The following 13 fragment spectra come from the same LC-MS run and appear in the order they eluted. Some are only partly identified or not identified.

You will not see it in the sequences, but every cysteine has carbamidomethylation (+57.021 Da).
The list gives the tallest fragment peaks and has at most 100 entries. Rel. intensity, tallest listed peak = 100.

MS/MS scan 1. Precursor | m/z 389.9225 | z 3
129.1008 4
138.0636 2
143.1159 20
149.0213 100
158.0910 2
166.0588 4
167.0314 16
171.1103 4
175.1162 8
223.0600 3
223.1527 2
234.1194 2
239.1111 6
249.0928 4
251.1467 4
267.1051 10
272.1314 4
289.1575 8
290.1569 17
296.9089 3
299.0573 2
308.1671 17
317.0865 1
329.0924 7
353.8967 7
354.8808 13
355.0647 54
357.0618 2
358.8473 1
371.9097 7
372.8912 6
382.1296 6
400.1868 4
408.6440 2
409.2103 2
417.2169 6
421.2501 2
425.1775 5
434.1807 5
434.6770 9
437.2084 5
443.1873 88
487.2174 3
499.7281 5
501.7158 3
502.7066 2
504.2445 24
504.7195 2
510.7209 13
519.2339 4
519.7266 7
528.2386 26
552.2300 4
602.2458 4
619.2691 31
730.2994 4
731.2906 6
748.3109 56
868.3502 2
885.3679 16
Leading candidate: KIVALLIQNR
Certainty: 90%
Modified residues: none | Precursor mass error: -3.6 ppm | Bonds covered: 3 of 9 | Measured neutral mass: 1166.746 Da | Order not fixed by the main ion series: K1-I7
Interpreted peaks:
ion	m/z
y1	175.1162
y2	289.1575
y3	417.2169
y1-NH3	158.0910
y2-NH3	272.1314
y3-NH3	400.1868

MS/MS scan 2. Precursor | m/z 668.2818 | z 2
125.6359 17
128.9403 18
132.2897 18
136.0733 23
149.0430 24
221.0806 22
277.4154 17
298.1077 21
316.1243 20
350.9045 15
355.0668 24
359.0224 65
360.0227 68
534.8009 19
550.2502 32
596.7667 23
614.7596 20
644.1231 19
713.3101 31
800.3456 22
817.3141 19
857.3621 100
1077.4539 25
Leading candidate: SGGGGYGSYGSSSGR
Certainty: 90%
Modified residues: none | Precursor mass error: +0.2 ppm | Bonds covered: 6 of 14 | Measured neutral mass: 1334.549 Da | Order not fixed by the main ion series: S1-G4, G10-R15
Interpreted peaks:
ion	m/z
y6	550.2502
y7	713.3101
y8	800.3456
y9	857.3621
y11	1077.4539
b5	316.1243
b5-H2O	298.1077
imm. Y	136.0733

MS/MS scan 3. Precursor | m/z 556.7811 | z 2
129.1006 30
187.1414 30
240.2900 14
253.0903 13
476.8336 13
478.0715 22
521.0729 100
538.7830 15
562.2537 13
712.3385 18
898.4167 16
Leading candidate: TLWGSQHQR
Certainty: 90%
Modified residues: none | Precursor mass error: -4.2 ppm | Bonds covered: 2 of 8 | Measured neutral mass: 1111.548 Da | Order not fixed by the main ion series: T1-L2, G4-R9
Interpreted peaks:
ion	m/z
y6	712.3385
y7	898.4167
a2	187.1414

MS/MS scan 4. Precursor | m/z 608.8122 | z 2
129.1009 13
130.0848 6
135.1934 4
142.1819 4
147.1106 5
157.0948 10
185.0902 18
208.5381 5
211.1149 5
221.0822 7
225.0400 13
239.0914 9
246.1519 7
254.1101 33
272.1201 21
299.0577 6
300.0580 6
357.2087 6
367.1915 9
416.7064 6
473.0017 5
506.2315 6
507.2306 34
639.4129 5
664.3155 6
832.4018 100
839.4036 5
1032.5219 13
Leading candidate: SPSLPATTSEAR
Certainty: 90%
Modified residues: none | Precursor mass error: +0.3 ppm | Bonds covered: 5 of 11 | Measured neutral mass: 1215.610 Da | Order not fixed by the main ion series: S1-P2, P5-A6, T7-E10, A11-R12
Interpreted peaks:
ion	m/z
y2	246.1519
y6	664.3155
y8	832.4018
y8²⁺	416.7064
y10	1032.5219
b2	185.0902
b3	272.1201
b3-H2O	254.1101
b4-H2O	367.1915
a2	157.0948

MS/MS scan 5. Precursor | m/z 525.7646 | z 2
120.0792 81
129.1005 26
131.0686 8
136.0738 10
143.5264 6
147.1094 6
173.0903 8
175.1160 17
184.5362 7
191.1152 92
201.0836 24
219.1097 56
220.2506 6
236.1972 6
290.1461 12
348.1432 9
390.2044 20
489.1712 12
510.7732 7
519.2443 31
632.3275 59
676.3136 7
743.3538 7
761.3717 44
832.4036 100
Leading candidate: AFAELESQR
Certainty: 99%
Modified residues: none | Precursor mass error: +0.5 ppm | Bonds covered: 6 of 8 | Measured neutral mass: 1049.515 Da | Order not fixed by the main ion series: A1-F2, S7-Q8
Interpreted peaks:
ion	m/z
y1	175.1160
y3	390.2044
y4	519.2443
y5	632.3275
y6	761.3717
y7	832.4036
b2	219.1097
b3	290.1461
y6-H2O	743.3538
a2	191.1152
internal AE-CO	173.0903
internal AE	201.0836
imm. F	120.0792

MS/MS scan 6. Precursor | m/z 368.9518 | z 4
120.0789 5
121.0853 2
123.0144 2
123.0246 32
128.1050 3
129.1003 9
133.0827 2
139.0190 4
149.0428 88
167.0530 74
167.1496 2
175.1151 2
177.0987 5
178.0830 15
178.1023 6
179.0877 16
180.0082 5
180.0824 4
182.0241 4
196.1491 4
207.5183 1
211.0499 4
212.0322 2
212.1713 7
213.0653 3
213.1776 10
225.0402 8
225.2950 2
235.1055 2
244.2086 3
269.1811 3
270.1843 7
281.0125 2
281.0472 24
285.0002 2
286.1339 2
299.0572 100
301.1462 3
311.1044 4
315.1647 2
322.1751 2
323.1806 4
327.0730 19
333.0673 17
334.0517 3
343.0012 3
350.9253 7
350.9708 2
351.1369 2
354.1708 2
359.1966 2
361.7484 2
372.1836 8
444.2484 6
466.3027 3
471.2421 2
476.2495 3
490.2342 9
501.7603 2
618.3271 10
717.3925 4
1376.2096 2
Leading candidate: KDAGVDGLVKWER
Certainty: 90%
Modified residues: none | Precursor mass error: -0.2 ppm | Bonds covered: 8 of 12 | Measured neutral mass: 1471.778 Da | Order not fixed by the main ion series: K1-A3, G7-L8, W11-E12
Interpreted peaks:
ion	m/z
y1	175.1151
y3	490.2342
y4	618.3271
y5	717.3925
y5²⁺	359.1966
y7²⁺	444.2484
y8²⁺	501.7603
b3	315.1647
b4	372.1836
b5	471.2421
b4-H2O	354.1708
b4-NH3²⁺	178.0830

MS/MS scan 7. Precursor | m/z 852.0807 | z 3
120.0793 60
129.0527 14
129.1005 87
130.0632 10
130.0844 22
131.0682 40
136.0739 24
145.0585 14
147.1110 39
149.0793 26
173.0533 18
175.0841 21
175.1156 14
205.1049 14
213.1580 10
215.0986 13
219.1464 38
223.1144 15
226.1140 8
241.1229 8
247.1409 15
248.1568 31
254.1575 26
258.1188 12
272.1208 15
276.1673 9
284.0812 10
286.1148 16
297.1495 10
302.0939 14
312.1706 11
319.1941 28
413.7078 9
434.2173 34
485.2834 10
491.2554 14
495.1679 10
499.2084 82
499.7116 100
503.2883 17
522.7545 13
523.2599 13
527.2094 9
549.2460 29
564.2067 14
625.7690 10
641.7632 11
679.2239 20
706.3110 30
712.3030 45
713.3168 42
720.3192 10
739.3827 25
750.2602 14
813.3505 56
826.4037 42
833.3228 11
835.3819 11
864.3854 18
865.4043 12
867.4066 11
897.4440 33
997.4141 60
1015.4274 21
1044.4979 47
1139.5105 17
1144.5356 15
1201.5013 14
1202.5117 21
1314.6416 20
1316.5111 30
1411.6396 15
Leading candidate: RPHESWASSTTGGGVFASGEQIHR
Certainty: 90%
Modified residues: none | Precursor mass error: +3.7 ppm | Bonds covered: 11 of 23 | Measured neutral mass: 2553.220 Da | Order not fixed by the main ion series: R1-P2, H3-A7, S8-T10, G19-I22
Interpreted peaks:
ion	m/z
y1	175.1156
y2	312.1706
y6	739.3827
y7	826.4037
y7²⁺	413.7078
y8	897.4440
y9	1044.4979
y9²⁺	522.7545
y13	1314.6416
b2	254.1575
b7	864.3854
b10	1139.5105
b14	1411.6396
b14²⁺	706.3110
imm. F	120.0793
y9²⁺ isotope	523.2599

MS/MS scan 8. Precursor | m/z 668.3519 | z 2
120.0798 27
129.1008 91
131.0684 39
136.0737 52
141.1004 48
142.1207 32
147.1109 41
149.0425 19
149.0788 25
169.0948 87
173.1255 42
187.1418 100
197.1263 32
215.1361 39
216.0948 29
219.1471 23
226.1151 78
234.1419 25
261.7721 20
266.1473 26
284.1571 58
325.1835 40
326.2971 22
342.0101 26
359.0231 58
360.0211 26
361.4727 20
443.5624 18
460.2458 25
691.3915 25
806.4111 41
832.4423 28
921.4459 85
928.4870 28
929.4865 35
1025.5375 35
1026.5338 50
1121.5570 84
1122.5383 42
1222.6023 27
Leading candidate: ITSLDDLSTTAAK
Certainty: 99%
Modified residues: none | Precursor mass error: -2.8 ppm | Bonds covered: 6 of 12 | Measured neutral mass: 1334.689 Da | Order not fixed by the main ion series: S3-L4, L7-A12
Interpreted peaks:
ion	m/z
y1	147.1109
y7	691.3915
y8	806.4111
y9	921.4459
y11	1121.5570
y12	1222.6023
b2	215.1361
y1-H2O	129.1008
b2-H2O	197.1263
b3-H2O	284.1571
a2	187.1418

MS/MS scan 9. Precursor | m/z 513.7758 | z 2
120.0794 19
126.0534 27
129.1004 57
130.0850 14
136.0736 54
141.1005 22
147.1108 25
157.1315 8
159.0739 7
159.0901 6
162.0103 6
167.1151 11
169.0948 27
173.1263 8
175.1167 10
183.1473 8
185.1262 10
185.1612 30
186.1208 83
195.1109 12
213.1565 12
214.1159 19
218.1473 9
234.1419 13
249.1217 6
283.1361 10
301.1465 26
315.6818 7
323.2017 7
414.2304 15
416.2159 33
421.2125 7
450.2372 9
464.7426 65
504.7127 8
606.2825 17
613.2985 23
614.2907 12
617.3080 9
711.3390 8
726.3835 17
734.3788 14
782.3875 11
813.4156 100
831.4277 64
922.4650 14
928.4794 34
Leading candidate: NVSLYQFR
Certainty: 90%
Modified residues: none | Precursor mass error: +7.4 ppm | Bonds covered: 5 of 7 | Measured neutral mass: 1025.537 Da | Order not fixed by the main ion series: N1-V2, Q6-F7
Interpreted peaks:
ion	m/z
y1	175.1167
y3	450.2372
y4	613.2985
y5	726.3835
y6	813.4156
b2	214.1159
b3	301.1465
b4	414.2304
b3-H2O	283.1361
a2	186.1208
imm. F	120.0794
imm. Y	136.0736

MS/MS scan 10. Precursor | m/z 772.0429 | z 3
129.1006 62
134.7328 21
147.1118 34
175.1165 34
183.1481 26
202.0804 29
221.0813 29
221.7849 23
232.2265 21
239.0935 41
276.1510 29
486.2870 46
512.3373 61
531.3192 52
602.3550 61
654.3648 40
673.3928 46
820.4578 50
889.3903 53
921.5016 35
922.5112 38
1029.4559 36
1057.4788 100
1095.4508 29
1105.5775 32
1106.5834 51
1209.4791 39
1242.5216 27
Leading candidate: SNPSDHQETVNPSTFAAGTVVR
Certainty: 90%
Modified residues: none | Precursor mass error: +3.6 ppm | Bonds covered: 9 of 21 | Measured neutral mass: 2313.107 Da | Order not fixed by the main ion series: S1-N2, P3-V10, P12-S13, G18-V21
Interpreted peaks:
ion	m/z
y1	175.1165
y5	531.3192
y6	602.3550
y7	673.3928
y8	820.4578
y9	921.5016
y11	1105.5775
b2	202.0804
b10	1095.4508
y9 isotope	922.5112

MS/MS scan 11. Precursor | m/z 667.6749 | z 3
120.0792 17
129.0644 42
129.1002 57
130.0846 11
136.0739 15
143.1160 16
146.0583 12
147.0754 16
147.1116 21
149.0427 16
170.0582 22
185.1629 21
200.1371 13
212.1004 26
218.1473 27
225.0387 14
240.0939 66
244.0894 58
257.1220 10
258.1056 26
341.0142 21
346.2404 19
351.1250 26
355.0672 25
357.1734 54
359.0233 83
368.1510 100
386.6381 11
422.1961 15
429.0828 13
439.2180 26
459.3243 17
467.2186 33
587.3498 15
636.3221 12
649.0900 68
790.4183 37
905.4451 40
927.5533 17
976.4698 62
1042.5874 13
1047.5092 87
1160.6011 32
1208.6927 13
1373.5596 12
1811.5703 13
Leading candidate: EQQVIDQLAADSEDLKAK
Certainty: 90%
Modified residues: none | Precursor mass error: -1.7 ppm | Bonds covered: 9 of 17 | Measured neutral mass: 2000.003 Da | Order not fixed by the main ion series: E1-Q2, Q3-Q7, S12-D14
Interpreted peaks:
ion	m/z
y1	147.1116
y2	218.1473
y3	346.2404
y4	459.3243
y7	790.4183
y8	905.4451
y10	1047.5092
y11	1160.6011
b2	258.1056
y1-H2O	129.1002
y1-NH3	130.0846
y2-H2O	200.1371
y12-NH3²⁺	636.3221
b2-H2O	240.0939
b3-H2O	368.1510
b4-H2O	467.2186
internal IDQ	357.1734

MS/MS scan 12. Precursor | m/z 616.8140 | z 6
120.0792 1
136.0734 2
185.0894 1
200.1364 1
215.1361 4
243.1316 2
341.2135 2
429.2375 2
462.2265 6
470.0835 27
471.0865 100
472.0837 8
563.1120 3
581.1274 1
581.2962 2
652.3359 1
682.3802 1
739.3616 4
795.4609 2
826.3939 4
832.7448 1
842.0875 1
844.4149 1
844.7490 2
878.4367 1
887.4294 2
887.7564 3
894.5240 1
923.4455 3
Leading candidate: IELDLSLRRPNASENQSSGDRPSLHPSSASAFTR
Certainty: 60%
Measured neutral mass: 3694.840 Da
Interpreted peaks:
ion	m/z
y5	581.2962
y6	652.3359
y7	739.3616
y8	826.3939
y9	923.4455
y9²⁺	462.2265
b2	243.1316
a2	215.1361
imm. F	120.0792

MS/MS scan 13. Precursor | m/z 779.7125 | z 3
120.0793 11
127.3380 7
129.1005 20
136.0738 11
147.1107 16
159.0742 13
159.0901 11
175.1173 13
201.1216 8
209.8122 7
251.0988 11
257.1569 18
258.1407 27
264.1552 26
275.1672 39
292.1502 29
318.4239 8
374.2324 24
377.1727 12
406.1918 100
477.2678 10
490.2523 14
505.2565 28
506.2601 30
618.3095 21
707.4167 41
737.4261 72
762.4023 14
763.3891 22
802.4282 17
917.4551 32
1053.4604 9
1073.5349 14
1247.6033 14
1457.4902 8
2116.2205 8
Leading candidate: SAATSSNGVDSLSSGVDALQISDR
Certainty: 90%
Modified residues: none | Precursor mass error: +2.8 ppm | Bonds covered: 9 of 23 | Measured neutral mass: 2336.116 Da | Order not fixed by the main ion series: S1-A2, A3-L12, G15-V16, A18-L19, S22-D23
Interpreted peaks:
ion	m/z
y1	175.1173
y3	377.1727
y4	490.2523
y5	618.3095
y7	802.4282
y8	917.4551
y10	1073.5349
y12	1247.6033
b2	159.0742

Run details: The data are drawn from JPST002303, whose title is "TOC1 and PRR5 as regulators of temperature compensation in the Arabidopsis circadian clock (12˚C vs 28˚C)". Sample source (organism): Arabidopsis thaliana. Digestion enzyme: trypsin. Acquisition details: instrument Orbitrap Exploris 480, fragmentation HCD.